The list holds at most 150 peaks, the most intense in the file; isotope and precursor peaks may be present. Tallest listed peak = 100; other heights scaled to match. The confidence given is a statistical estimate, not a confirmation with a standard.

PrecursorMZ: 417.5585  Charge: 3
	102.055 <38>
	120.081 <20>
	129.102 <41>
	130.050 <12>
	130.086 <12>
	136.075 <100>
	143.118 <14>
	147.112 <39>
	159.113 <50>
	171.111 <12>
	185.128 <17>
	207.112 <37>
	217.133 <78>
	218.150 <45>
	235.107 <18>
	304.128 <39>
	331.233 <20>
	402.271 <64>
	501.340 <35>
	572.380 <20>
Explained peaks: {"147.112": "y(1) +K", "218.150": "y(2) +A", "331.233": "y(3) +L", "402.271": "y(4) +A", "501.340": "y(5) +V", "572.380": "y(6) +A", "235.107": "b(2) +AY", "129.102": "y(1)-H2O", "130.086": "y(1)-NH3", "304.128": "b(3)-H2O", "207.112": "a(2)", "143.118": "int AV-CO", "171.111": "int AV", "185.128": "int AL", "102.055": "Imm-E", "136.075": "Imm-Y"}
Call: AYSVEEAVALAK, high, 99%
PTMs: none; Monoisotopic mass: 1249.6554 Da; Bonds covered: 7 of 11; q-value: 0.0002; From protein: Large ribosomal subunit protein uL1 (rplA, Q8DSY0); Residues: 20-31; Organism: Streptococcus mutans; Neutral mass: 1249.654 Da; Stretches of unproven order: A1-Y2, S3-E6

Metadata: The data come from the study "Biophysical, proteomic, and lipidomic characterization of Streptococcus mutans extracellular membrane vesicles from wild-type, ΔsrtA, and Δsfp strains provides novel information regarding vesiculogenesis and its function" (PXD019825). Taxonomy: Streptococcus mutans serotype C. Experimental condition: material: cytoplasmic membrane; medium: Terleckyj defined medium; genotype: sfp deletion. Cleavage enzyme: trypsin. Instrument for these spectra: Q Exactive HF.